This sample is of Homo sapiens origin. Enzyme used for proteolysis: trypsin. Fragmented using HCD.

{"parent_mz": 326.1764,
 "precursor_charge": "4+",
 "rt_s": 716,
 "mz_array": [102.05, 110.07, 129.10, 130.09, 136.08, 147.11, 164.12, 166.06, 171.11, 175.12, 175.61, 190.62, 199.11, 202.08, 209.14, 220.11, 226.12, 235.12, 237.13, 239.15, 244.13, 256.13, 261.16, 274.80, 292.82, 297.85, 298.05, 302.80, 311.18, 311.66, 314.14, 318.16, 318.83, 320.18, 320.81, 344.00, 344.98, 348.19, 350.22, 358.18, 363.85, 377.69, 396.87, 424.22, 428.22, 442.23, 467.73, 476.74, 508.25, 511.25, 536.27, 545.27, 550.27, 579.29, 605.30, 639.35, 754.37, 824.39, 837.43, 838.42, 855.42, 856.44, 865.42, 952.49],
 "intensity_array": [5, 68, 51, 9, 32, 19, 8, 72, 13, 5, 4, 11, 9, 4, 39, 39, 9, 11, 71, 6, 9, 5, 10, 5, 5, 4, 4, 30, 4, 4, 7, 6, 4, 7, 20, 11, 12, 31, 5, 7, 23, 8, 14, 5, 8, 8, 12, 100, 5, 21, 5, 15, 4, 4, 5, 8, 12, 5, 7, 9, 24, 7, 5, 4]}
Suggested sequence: LVHPTDKYSNK
Estimated confidence: firm, 99%
Monoisotopic mass: 1300.6776 Da
Precursor mass error: -0.8 ppm
Observed mass: 1300.676 Da
Order taken from the database: none
Matched peaks: imm H 110.07, y1-H2O+ 129.10, y1-NH3+ 130.09, imm Y 136.08, y1+ 147.11, int(PT-CO) 171.11, b3++ 175.61, int(PT) 199.11, int(SN) 202.08, int(VH-CO) 209.14, int(HP) 235.12, int(VH) 237.13, y2-NH3+ 244.13, y4++ 256.13, y2+ 261.16, y5-NH3++ 311.66, int(PTD) 314.14, y8+++ 318.16, b8+++ 318.83, y5++ 320.18, y3+ 348.19, b3+ 350.22, y9+++ 363.85, y6++ 377.69, y10+++ 396.87, y7++ 428.22, y8-H2O++ 467.73, y8++ 476.74, y4+ 511.25, y9-H2O++ 536.27, y9++ 545.27, y5+ 639.35, y6+ 754.37, y7+ 855.42, y8+ 952.49